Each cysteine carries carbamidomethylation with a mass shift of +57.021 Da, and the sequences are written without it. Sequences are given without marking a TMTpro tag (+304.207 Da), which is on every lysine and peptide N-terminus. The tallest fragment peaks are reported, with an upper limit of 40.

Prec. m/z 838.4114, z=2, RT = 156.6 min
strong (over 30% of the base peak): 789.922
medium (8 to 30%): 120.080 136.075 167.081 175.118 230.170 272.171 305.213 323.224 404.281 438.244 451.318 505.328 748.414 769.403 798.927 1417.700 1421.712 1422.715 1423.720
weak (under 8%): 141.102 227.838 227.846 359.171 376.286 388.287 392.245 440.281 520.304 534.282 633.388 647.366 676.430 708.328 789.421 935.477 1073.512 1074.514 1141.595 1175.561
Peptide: VTPFNYNPS[Phospho]PR
Reliability: 0.99
Mods: phosphorylation on S9 | Elemental formula: C67[13C]7H112N17[15N]2O23P | Intensity explained: 28% | Bond coverage: 4 of 10 | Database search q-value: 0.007 | From protein: Adenomatous polyposis coli protein (APC, P25054) | Position in protein: 2781-2791 | Neutral mass: 1674.808 Da | Order not shown by the fragments: P3-S9
Fragment annotation:
120.080	immonium F
136.075	immonium Y
175.118	y1
272.171	y2
305.213	whole tag
359.171	internal PFN
376.286	a1
404.281	b1
438.244	y4-H3PO4
505.328	b2
789.421	prec-H3PO4²⁺
1073.512	y9-H3PO4

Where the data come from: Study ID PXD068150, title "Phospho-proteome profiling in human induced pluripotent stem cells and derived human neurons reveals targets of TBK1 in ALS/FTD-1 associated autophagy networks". Sample: Homo sapiens. Sample conditions: method: TMTpro 18-plex, Orbitrap HCD MS2. The sample was digested using trypsin. Tandem mass spectra were obtained by HCD.